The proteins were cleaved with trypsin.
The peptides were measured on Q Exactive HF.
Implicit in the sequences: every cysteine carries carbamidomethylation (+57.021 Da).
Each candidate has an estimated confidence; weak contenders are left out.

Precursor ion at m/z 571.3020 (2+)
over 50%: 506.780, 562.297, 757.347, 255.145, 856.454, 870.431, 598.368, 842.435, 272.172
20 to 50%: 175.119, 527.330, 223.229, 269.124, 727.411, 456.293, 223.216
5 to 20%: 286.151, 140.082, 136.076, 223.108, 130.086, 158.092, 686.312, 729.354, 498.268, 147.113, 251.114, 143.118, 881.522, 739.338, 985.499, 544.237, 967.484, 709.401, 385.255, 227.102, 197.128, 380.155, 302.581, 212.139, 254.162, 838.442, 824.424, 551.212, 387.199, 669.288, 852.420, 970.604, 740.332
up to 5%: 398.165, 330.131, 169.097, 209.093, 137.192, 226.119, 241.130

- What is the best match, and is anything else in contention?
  {"EREEAAAIPR": "99%"}

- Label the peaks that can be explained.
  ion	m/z
y9++	506.78
precursor-H2O++	562.30
b7	757.35
y2-NH3	255.15
y8	856.45
b8	870.43
y6	598.37
a8	842.44
y2	272.17
y1	175.12
y5	527.33
b2-NH3	269.12
y7	727.41
y4	456.29
b2	286.15
y1-NH3	158.09
b6	686.31
a7	729.35
y9-NH3++	498.27
b7-H2O	739.34
b4	544.24
b9	967.48
y7-H2O	709.40
y3	385.26
y2-H2O	254.16
y8-H2O	838.44
a3	387.20
b6-NH3	669.29
b8-H2O	852.42
b3-NH3	398.17
int. EEA	330.13

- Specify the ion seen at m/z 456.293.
  The ion at m/z 456.293 is y4, corresponding to the last 4 residues (AIPR), charge 1+.

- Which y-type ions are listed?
  y1, y2, y3, y4, y5, y6, y7, y8 and y9.

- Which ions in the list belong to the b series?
  b2, b4, b6, b7, b8 and b9.